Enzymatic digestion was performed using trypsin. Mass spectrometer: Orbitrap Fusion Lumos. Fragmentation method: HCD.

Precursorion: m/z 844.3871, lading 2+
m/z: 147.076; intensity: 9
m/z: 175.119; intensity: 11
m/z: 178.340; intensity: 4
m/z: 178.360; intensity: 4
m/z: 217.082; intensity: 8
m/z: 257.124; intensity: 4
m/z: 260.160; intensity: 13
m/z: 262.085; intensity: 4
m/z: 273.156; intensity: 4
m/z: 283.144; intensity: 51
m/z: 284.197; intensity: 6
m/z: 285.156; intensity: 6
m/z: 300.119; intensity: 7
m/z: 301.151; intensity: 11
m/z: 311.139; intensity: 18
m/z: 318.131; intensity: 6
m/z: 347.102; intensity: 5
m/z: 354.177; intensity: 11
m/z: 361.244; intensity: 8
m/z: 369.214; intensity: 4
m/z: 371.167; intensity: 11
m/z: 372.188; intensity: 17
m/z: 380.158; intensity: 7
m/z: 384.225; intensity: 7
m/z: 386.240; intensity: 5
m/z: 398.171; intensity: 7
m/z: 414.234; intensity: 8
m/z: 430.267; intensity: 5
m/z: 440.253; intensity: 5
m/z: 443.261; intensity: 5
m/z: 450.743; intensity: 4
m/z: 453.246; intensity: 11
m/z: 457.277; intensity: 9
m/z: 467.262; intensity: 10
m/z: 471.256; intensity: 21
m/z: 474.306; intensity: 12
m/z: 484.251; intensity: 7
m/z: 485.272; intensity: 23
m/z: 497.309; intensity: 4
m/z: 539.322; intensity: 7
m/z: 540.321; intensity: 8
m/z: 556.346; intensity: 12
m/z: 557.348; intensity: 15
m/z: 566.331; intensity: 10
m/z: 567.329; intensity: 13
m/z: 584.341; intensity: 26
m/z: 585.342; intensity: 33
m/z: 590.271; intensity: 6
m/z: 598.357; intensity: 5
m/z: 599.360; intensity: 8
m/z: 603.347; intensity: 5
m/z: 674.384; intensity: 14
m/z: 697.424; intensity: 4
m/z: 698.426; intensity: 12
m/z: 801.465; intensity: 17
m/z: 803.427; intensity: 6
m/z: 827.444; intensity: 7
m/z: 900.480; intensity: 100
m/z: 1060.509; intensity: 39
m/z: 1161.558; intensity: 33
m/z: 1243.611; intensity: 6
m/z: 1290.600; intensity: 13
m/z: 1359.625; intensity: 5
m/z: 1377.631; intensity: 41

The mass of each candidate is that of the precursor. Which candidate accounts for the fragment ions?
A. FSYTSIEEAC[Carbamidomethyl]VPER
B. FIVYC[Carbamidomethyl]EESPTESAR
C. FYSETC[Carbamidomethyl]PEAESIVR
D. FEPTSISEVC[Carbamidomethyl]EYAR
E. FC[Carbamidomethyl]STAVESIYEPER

FYSETC[Carbamidomethyl]PEAESIVR, labeled C.

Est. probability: 99%
Assignments:
175.119,y1
217.082,internal SE
262.085,internal TC[Carbamidomethyl]
283.144,a2
300.119,internal SET-H2O
311.139,b2
318.131,internal SET
380.158,b3-H2O
398.171,b3
450.743,y8²⁺
457.277,y4-NH3
474.306,y4
603.347,y5
674.384,y6
803.427,y7
900.480,y8
1060.509,y9
1161.558,y10
1290.600,y11
1359.625,y12-H2O
1377.631,y12